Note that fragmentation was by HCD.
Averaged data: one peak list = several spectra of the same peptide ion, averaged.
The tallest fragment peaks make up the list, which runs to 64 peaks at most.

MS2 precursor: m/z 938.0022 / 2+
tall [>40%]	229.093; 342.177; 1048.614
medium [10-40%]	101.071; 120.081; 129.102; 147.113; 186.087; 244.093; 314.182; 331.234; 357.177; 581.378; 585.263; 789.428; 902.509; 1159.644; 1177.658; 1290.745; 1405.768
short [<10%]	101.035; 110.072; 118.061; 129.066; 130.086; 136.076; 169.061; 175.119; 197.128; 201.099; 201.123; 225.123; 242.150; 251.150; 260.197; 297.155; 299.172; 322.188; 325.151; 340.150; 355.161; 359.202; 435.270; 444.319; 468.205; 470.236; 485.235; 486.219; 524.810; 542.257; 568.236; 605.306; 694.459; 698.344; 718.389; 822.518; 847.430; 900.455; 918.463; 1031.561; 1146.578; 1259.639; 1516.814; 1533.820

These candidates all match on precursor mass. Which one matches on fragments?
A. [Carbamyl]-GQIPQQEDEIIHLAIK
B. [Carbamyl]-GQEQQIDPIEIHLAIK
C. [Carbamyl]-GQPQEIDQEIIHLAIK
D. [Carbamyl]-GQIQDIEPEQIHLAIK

Pick D, [Carbamyl]-GQIQDIEPEQIHLAIK.

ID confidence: 0.99
Annotation: b_1 101.035 | imm Q 101.071 | imm H 110.072 | y_1-H2O 129.102 | y_1-NH3 130.086 | y_1 147.113 | a_2 201.099 | b_2 229.093 | internal QI 242.150 | internal QD 244.093 | internal IH 251.150 | y_2 260.197 | a_3 314.182 | internal HLA 322.188 | b_3-NH3 325.151 | y_3 331.234 | b_3 342.177 | internal PEQ 355.161 | internal IQD 357.177 | internal IHLA 435.270 | y_4 444.319 | b_4 470.236 | internal QIQD 485.235 | internal QDIE 486.219 | y_9++ 524.810 | b_5-NH3 568.236 | y_5 581.378 | b_5 585.263 | internal PEQIH 605.306 | y_6 694.459 | b_6 698.344 | internal PEQIHL 718.389 | y_7 822.518 | y_9 1048.614 | y_10-H2O 1159.644 | y_10 1177.658 | y_11 1290.745 | y_12 1405.768 | y_13-NH3 1516.814 | y_13 1533.820